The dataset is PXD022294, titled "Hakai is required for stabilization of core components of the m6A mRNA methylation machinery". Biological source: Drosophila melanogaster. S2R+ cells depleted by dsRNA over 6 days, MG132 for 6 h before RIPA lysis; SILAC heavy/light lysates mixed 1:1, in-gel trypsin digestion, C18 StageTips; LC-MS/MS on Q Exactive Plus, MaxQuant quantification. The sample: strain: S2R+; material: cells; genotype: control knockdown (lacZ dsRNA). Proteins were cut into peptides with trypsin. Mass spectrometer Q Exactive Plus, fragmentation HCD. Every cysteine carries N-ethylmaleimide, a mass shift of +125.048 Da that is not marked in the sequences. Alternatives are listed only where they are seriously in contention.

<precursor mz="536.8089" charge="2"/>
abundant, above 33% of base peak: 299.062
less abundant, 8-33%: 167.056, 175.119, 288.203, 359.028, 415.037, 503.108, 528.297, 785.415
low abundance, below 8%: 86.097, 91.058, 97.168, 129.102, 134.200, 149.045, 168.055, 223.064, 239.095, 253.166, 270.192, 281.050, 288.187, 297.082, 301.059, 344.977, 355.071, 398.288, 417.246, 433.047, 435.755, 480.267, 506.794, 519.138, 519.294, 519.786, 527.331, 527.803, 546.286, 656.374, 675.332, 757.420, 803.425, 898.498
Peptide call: LRKEEEIR 99%
Monoisotopic mass: 1071.6037 Da; Mass error: -0.4 ppm; Intensity explained: 34%; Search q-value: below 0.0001; Taxon: Drosophila melanogaster
Peak identities: 86.097 imm. L/I | 175.119 y1 | 253.166 b2-NH3 | 270.192 b2 | 288.203 y2 | 398.288 b3 | 417.246 y3 | 480.267 y7 2+ | 527.331 b4 | 527.803 parent-H2O 2+ | 528.297 parent-NH3 2+ | 546.286 y4 | 656.374 b5 | 675.332 y5 | 757.420 a6 | 785.415 b6 | 803.425 y6 | 898.498 b7